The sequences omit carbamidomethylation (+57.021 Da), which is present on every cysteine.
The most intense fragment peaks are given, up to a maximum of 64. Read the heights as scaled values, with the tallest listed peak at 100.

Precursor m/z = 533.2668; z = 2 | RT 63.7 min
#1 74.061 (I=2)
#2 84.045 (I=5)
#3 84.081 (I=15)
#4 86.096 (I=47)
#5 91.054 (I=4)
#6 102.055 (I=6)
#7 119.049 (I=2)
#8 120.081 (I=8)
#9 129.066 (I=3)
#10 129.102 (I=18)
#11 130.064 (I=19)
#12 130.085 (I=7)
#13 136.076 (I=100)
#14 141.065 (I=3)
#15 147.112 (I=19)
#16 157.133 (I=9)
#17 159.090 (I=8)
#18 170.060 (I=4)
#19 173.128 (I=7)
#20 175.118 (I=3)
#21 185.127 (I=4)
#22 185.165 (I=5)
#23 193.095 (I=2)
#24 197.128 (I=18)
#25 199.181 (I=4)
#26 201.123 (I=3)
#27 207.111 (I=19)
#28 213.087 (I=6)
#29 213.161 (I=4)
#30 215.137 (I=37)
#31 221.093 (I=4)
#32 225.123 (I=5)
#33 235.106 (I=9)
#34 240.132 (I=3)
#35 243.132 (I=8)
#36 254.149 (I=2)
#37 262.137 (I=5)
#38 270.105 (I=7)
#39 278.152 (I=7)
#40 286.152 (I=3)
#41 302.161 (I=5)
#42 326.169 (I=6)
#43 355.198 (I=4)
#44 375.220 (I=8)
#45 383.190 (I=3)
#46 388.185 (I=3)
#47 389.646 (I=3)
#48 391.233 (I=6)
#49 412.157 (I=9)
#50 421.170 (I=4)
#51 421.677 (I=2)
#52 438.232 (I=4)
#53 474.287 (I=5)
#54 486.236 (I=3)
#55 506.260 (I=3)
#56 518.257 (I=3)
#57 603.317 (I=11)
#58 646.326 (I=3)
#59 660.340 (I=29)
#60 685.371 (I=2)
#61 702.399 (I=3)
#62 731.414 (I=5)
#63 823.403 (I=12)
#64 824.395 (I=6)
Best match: ELYGPDLMK - high
Monoisotopic mass: 1064.5212 Da | Source protein: Replication factor C subunit 2 (RFC2, P40348) | Location: 81-89 | Taxon: Saccharomyces cerevisiae | Neutral mass: 1064.519 Da
Interpreted peaks: imm(E-H2O) at 84.045; imm(K-NH3) at 84.081; imm(L/I) at 86.096; a1 at 102.055; y1-H2O at 129.102; y1-NH3 at 130.085; imm(Y) at 136.076; y1 at 147.112; int YG-CO at 193.095; int PD at 213.087; a2 at 215.137; int YG at 221.093; b2-H2O at 225.123; b2 at 243.132; y2 at 278.152; y5 2+ at 302.161; int PDL at 326.169; int GPDL at 383.190; b3-H2O at 388.185; y3 at 391.233; y4 at 506.260; y5 at 603.317; y6 at 660.340; y7 at 823.403

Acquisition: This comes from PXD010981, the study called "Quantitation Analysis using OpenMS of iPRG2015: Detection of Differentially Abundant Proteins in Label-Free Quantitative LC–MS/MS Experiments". This one is from Saccharomyces cerevisiae. Experimental condition: strain: S288c (ATCC 204508); material: tryptic digest of whole cells with spiked-in protein digests; spike-in mixture: sample 1. For digestion, trypsin was used. Spectra from Q Exactive, fragmentation method HCD.